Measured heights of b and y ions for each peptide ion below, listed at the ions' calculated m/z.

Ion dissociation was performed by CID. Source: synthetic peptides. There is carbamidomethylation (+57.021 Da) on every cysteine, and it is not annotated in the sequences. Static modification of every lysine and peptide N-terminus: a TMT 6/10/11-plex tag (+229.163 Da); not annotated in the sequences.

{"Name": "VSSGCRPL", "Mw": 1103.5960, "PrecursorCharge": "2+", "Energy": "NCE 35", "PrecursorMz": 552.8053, "peaks": [[229.155, 13, "y2"], [301.658, 8, "y5++"], [329.239, 12, "b1"], [385.256, 2, "y3"], [416.271, 6, "b2"], [438.732, 100, "b6++"], [487.258, 6, "b7++"], [503.303, 6, "b3"], [545.286, 2, "y4"], [560.324, 5, "b4"], [602.308, 3, "y5"], [689.340, 5, "y6"], [720.355, 11, "b5"], [776.372, 30, "y7"], [876.456, 4, "b6"]]}

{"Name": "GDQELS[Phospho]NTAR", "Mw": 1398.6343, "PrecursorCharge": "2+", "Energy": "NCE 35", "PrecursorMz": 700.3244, "peaks": [[246.156, 7, "y2"], [287.192, 8, "b1"], [347.204, 7, "y3"], [402.219, 100, "b2"], [435.689, 4, "y7++"], [461.247, 60, "y4"], [499.719, 5, "y8++"], [530.277, 23, "b3"], [557.232, 3, "y9++"], [628.245, 11, "y5"], [659.320, 55, "b4"], [741.329, 10, "y6"], [772.404, 19, "b5"], [870.372, 2, "y7"], [998.430, 7, "y8"], [1053.445, 2, "b7"], [1154.493, 1, "b8"], [1225.530, 6, "b9"]]}

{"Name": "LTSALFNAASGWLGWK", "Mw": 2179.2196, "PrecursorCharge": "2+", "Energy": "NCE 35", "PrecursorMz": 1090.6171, "peaks": [[343.254, 11, "b1"], [376.276, 28, "y1"], [444.302, 9, "b2"], [531.334, 22, "b3"], [562.355, 16, "y2"], [602.371, 42, "b4"], [619.377, 65, "y3"], [715.455, 59, "b5"], [732.461, 40, "y4"], [733.393, 10, "y11++"], [862.524, 44, "b6"], [868.970, 3, "y14++"], [918.540, 21, "y5"], [919.494, 5, "y15++"], [975.561, 53, "y6"], [976.567, 61, "b7"], [1047.604, 51, "b8"], [1062.593, 100, "y7"], [1118.641, 44, "b9"], [1133.630, 54, "y8"], [1204.668, 35, "y9"], [1205.673, 42, "b10"], [1262.694, 12, "b11"], [1318.711, 57, "y10"], [1448.774, 35, "b12"], [1465.779, 60, "y11"], [1561.858, 38, "b13"], [1578.863, 28, "y12"], [1618.879, 15, "b14"], [1649.900, 10, "y13"], [1736.932, 18, "y14"], [1804.958, 15, "b15"], [1837.980, 17, "y15"]]}

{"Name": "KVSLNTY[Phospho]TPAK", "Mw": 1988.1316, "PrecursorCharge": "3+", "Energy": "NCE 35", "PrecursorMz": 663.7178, "peaks": [[272.686, 6, "y3++"], [294.218, 6, "b1++"], [323.210, 2, "y4++"], [343.752, 10, "b2++"], [376.276, 23, "y1"], [387.268, 22, "b3++"], [443.810, 26, "b4++"], [444.725, 11, "y5++"], [447.313, 9, "y2"], [495.249, 1, "y6++"], [500.831, 92, "b5++"], [544.366, 100, "y3"], [551.355, 19, "b6++"], [552.270, 10, "y7++"], [587.428, 7, "b1"], [645.413, 39, "y4"], [652.328, 92, "y9++"], [672.870, 13, "b7++"], [686.497, 5, "b2"], [701.863, 9, "y10++"], [723.394, 42, "b8++"], [771.920, 2, "b9++"], [773.529, 4, "b3"], [807.439, 5, "b10++"], [886.613, 8, "b4"], [888.443, 12, "y5"], [989.491, 19, "y6"], [1000.656, 7, "b5"], [1101.703, 1, "b6"], [1103.534, 8, "y7"], [1216.618, 2, "y8"], [1303.650, 2, "y9"]]}

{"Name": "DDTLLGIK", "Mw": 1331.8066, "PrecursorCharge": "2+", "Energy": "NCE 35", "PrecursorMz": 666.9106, "peaks": [[345.197, 33, "b1"], [376.276, 53, "y1"], [460.224, 100, "b2"], [489.360, 15, "y2"], [546.381, 93, "y3"], [561.272, 25, "b3"], [659.465, 39, "y4"], [674.356, 32, "b4"], [772.549, 26, "y5"], [787.440, 57, "b5"], [844.461, 34, "b6"], [873.597, 92, "y6"], [957.545, 40, "b7"], [988.624, 39, "y7"]]}

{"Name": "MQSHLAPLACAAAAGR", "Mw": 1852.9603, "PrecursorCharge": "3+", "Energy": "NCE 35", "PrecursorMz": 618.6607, "peaks": [[303.178, 2, "y3"], [357.184, 57, "b4++"], [374.215, 4, "y4"], [413.726, 65, "b5++"], [445.252, 7, "y5"], [449.244, 100, "b6++"], [479.250, 31, "y10++"], [489.269, 4, "b2"], [497.771, 5, "b7++"], [514.769, 6, "y11++"], [516.289, 9, "y6"], [554.313, 14, "b8++"], [576.301, 10, "b3"], [589.831, 10, "b9++"], [669.847, 3, "b10++"], [676.320, 18, "y7"], [705.365, 3, "b11++"], [713.360, 18, "b4"], [740.884, 7, "b12++"], [747.357, 22, "y8"], [776.402, 4, "b13++"], [811.921, 2, "b14++"], [826.444, 10, "b5"], [840.432, 1, "b15++"], [860.441, 6, "y9"], [897.481, 37, "b6"], [957.493, 72, "y10"], [1028.531, 14, "y11"], [1141.615, 2, "y12"]]}

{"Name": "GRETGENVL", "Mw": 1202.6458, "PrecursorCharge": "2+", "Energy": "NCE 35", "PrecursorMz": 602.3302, "peaks": [[231.170, 2, "y2"], [337.195, 1, "b4++"], [365.706, 2, "b5++"], [430.227, 36, "b6++"], [443.293, 4, "b2"], [474.256, 1, "y4"], [487.249, 100, "b7++"], [536.783, 61, "b8++"], [572.335, 6, "b3"], [673.383, 1, "b4"], [730.405, 1, "b5"], [859.447, 3, "b6"], [917.469, 1, "y8"], [973.490, 10, "b7"], [1072.558, 1, "b8"]]}

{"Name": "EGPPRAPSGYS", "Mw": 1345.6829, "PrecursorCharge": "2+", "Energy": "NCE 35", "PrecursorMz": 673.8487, "peaks": [[269.113, 2, "y2"], [359.213, 64, "b1"], [383.724, 34, "b5++"], [413.167, 1, "y4"], [416.234, 33, "b2"], [417.709, 7, "y8++"], [419.243, 14, "b6++"], [467.769, 4, "b7++"], [494.746, 2, "y10++"], [510.219, 26, "y5"], [511.285, 18, "b8++"], [513.287, 11, "b3"], [539.796, 35, "b9++"], [581.257, 17, "y6"], [610.340, 3, "b4"], [621.327, 72, "b10++"], [737.358, 3, "y7"], [766.441, 17, "b5"], [834.410, 7, "y8"], [837.478, 10, "b6"], [931.463, 35, "y9"], [988.485, 100, "y10"], [1021.563, 1, "b8"], [1078.584, 5, "b9"]]}

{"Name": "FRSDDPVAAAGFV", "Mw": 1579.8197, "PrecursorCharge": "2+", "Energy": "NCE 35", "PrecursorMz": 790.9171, "peaks": [[265.155, 2, "y2"], [393.213, 1, "y4"], [464.250, 1, "y5"], [474.243, 1, "b6++"], [523.777, 6, "b7++"], [533.340, 2, "b2"], [535.287, 2, "y6"], [559.296, 20, "b8++"], [594.814, 37, "b9++"], [630.333, 27, "b10++"], [658.843, 74, "b11++"], [731.409, 30, "y8"], [732.378, 74, "b12++"], [735.399, 25, "b4"], [846.436, 2, "y9"], [850.426, 100, "b5"], [1046.547, 7, "b7"], [1117.584, 7, "b8"], [1188.621, 7, "b9"], [1259.658, 4, "b10"], [1316.680, 6, "b11"]]}

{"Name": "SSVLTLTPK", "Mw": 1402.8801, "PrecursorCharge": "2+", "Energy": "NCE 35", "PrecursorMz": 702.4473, "peaks": [[317.202, 6, "b1"], [376.276, 23, "y1"], [404.234, 15, "b2"], [473.328, 100, "y2"], [503.303, 32, "b3"], [574.376, 28, "y3"], [616.387, 40, "b4"], [687.460, 18, "y4"], [717.434, 26, "b5"], [788.508, 30, "y5"], [830.518, 29, "b6"], [901.592, 28, "y6"], [931.566, 49, "b7"], [1000.660, 5, "y7"], [1087.692, 7, "y8"]]}